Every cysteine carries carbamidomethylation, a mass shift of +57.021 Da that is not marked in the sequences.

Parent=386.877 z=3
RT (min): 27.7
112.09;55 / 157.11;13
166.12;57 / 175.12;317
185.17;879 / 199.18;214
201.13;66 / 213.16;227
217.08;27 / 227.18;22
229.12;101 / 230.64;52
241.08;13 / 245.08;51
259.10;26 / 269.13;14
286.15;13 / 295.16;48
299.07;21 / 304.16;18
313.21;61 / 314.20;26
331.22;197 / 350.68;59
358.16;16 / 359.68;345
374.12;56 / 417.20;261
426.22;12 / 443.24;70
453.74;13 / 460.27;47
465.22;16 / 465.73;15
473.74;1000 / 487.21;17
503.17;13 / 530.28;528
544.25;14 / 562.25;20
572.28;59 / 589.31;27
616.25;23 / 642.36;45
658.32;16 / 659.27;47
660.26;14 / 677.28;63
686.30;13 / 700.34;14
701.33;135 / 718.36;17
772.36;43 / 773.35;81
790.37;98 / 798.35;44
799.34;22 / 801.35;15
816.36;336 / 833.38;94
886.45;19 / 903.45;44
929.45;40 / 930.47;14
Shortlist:
#1 VLIDEEERR (0.99)
Modified residues: none; Theoretical neutral mass: 1157.6041 Da; Protein match: Vacuolar protein sorting-associated protein 26B (VPS26B, Q4G0F5); Protein's organism: Homo sapiens; Neutral mass: 1157.609 Da; Order taken from the database: none
Fragment assignments: 112.09: immonium R-NH3, 157.11: y1-H2O+, 166.12: y2++, 175.12: y1+, 185.17: a2+, 199.18: internal LI-CO, 201.13: internal ID-CO, 213.16: b2+, 217.08: internal DE-CO, 227.18: internal LI, 229.12: internal ID, 230.64: y3++, 241.08: internal EE-H2O, 245.08: internal DE, 259.10: internal EE, 286.15: y4-H2O++, 295.16: y4++, 313.21: y2-H2O+, 314.20: y2-NH3+, 331.22: y2+, 350.68: y5-H2O++, 358.16: internal IDE, 359.68: y5++, 374.12: internal DEE, 417.20: y6++, 443.24: y3-NH3+, 460.27: y3+, 473.74: y7++, 487.21: internal IDEE, 503.17: internal DEEE, 530.28: y8++, 572.28: y4-NH3+, 589.31: y4+, 700.34: y5-H2O+, 701.33: y5-NH3+, 718.36: y5+, 816.36: y6-NH3+, 833.38: y6+, 929.45: y7-NH3+

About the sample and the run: The origin of the sample is Homo sapiens. Note that fragmentation was by HCD.